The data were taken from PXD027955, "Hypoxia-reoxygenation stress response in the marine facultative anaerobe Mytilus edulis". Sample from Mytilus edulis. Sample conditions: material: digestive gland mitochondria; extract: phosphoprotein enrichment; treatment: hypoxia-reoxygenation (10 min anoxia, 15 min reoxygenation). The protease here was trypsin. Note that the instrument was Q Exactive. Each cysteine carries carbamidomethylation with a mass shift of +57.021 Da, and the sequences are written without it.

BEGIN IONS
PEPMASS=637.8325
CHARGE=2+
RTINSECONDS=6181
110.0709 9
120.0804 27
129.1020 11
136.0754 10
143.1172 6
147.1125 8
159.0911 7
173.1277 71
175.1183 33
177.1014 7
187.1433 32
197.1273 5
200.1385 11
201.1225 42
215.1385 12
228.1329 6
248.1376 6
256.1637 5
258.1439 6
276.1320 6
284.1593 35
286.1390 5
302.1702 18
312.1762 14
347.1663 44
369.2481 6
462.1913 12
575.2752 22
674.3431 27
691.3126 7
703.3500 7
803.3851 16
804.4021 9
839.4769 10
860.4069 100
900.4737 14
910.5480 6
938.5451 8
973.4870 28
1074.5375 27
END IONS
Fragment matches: 860.41 -> y8; 173.13 -> a2; 347.17 -> y3; 201.12 -> b2; 284.16 -> b3-H2O; 175.12 -> y1; 187.14 -> LT-CO internal; 973.49 -> y9; 1074.54 -> y10; 674.34 -> y6; 575.28 -> y5; 302.17 -> b3; 803.39 -> y7; 462.19 -> y4; 215.14 -> LT internal; 197.13 -> LT-H2O internal; 286.14 -> GEV internal
Plausible peptides: {"SLTLGEVLDGDR": "99%"}
PTMs: none | Calculated mass: 1273.6514 Da | Explained intensity: 72% | Bond coverage: 9 of 11 | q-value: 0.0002 | Precursor neutral mass: 1273.650 Da